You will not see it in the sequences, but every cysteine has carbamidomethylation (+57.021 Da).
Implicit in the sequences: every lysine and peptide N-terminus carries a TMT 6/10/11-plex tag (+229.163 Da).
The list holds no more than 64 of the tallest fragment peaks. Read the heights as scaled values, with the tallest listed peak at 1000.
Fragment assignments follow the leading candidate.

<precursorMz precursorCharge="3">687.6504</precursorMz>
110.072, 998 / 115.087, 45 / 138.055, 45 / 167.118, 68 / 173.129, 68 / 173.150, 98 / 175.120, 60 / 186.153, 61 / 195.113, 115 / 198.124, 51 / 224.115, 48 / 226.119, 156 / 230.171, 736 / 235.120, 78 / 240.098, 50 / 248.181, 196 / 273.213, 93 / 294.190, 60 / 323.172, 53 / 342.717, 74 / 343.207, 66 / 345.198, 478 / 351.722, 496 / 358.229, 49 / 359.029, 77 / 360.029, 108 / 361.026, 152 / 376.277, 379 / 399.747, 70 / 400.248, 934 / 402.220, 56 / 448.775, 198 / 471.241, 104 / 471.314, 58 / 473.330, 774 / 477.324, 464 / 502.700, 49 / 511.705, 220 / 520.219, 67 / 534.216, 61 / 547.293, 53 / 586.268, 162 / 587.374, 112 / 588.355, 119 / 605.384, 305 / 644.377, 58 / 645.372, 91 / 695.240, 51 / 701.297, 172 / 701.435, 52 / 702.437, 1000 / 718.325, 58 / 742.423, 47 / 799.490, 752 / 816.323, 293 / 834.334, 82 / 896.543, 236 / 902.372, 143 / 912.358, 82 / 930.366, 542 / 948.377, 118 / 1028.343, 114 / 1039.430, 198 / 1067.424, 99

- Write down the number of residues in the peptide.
  It has 14 residues.

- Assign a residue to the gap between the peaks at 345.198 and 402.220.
  Gap of 57.022 observed, consistent with residue mass 57.021 for glycine (G).

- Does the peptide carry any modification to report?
  Yes, the peptide has deamidation on N1 and phosphorylation on S3.

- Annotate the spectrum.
  y1 376.277; y2 477.324; y3 605.384; y4 702.437; y4 2+ 351.722; y5 799.490; y5 2+ 400.248; y6 896.543; y6 2+ 448.775; b1 345.198; b2 402.220; b7 1028.343; y3-H2O 587.374; y3-NH3 588.355; y3-H2O 2+ 294.190; y4-H2O 2+ 342.717; y4-NH3 2+ 343.207; b3-H3PO4 471.241; b4-H3PO4 586.268; b5-H3PO4 701.297; b6-H3PO4 816.323; b7-H3PO4 930.366; b8-H3PO4 1067.424; b8-H3PO4 2+ 534.216; b13-H2O 2+ 834.334; internal PP-CO 167.118; internal PP 195.113; internal PQ-CO 198.124; internal PQ 226.119; internal HP 235.120; internal PPQ 323.172; immonium H 110.072; intact tag 230.171

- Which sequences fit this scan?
  N[Deamidated]GS[Phospho]DDDNHPPPQTK (confidence 0.99)